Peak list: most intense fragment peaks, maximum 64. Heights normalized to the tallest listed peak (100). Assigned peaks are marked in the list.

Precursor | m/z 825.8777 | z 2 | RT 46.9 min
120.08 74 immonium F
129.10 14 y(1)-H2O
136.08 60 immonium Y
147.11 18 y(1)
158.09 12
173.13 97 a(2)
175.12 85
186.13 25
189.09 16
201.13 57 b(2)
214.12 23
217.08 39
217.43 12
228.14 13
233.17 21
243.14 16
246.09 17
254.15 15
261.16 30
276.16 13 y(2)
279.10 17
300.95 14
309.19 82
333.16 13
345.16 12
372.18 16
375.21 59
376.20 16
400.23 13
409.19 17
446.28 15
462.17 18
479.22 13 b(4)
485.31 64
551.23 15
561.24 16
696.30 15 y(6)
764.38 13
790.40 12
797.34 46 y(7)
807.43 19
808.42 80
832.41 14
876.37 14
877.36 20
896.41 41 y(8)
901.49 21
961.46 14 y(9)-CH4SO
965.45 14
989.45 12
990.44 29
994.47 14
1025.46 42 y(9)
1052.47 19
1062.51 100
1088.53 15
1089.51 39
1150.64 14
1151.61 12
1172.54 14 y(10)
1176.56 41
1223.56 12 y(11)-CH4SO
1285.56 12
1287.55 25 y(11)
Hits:
* SIYDFEVTEM[Oxidation]SGEK, probability 0.99
Modifications: oxidation on M10; Calculated monoisotopic mass: 1649.7131 Da; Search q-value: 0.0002; Observed mass: 1649.741 Da; Order taken from the database: S1-I2, E9-G12
Further peaks fit a co-eluting peptide: SEMNVVIYC[Carbamidomethyl]YNEK/2 at m/z 824.88, with b(2) 217.08, b(4) 462.17, b(5) 561.24, y(6) 876.37, y(7) 989.45, y(8) 1088.53

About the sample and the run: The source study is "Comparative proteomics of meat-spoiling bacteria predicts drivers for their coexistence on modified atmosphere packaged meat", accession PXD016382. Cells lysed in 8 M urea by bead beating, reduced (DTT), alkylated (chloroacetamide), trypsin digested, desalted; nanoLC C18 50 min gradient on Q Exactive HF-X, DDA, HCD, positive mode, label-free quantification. Sample details: material: bacterial cells; medium: meat simulation medium; time: exponential growth phase. Digestion: trypsin. Instrument: Q Exactive HF-X (fragmentation by HCD).